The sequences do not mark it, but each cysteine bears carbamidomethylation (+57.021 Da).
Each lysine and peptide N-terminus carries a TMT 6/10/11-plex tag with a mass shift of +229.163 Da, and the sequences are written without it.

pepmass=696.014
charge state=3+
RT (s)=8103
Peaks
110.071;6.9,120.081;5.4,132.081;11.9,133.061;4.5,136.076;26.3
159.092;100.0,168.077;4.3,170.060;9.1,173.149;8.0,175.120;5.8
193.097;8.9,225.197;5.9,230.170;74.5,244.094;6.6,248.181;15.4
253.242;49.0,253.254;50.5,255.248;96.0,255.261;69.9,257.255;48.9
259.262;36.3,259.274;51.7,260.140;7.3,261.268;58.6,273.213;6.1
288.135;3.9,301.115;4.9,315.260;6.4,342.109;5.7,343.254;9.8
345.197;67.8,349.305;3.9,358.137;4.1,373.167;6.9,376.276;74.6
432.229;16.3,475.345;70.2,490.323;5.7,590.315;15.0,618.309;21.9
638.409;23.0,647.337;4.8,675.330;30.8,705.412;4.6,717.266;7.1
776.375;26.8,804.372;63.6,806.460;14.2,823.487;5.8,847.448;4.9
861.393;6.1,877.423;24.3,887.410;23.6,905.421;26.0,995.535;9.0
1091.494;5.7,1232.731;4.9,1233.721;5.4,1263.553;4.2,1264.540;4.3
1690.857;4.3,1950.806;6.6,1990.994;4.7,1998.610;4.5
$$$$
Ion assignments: 376.28 [y(1)], 475.35 [y(2)], 638.41 [y(3)], 823.49 [y(5)], 995.54 [y(7)], 345.20 [b(1)], 432.23 [b(2)], 618.31 [b(3)], 675.33 [b(4)], 804.37 [b(5)], 905.42 [b(6)], 1091.49 [b(7)], 1263.55 [b(9)], 806.46 [y(5)-NH3], 887.41 [b(6)-H2O], 590.32 [a(3)], 647.34 [a(4)], 776.38 [a(5)], 877.42 [a(6)], 244.09 [int DQ], 260.14 [int TW-CO], 288.14 [int TW], 301.12 [int GDQ], 358.14 [int GDQG], 136.08 [Imm-Y], 159.09 [Imm-W], 230.17 [tag ion]
Match: N[Deamidated]SWGETWGDQGYVK
ID confidence: near certain, 99%
Formula: C89[13C]8H138N20[15N]2O29; Matched intensity: 54%; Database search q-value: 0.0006; Protein's organism: Mytilus galloprovincialis; Observed mass: 2085.020 Da; Stretches of unproven order: G8-D9, Q10-G11

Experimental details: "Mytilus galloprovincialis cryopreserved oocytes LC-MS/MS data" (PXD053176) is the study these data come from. Sample origin: Mytilus galloprovincialis. Enzyme used for proteolysis: trypsin. Instrument for these spectra: LTQ Orbitrap Elite.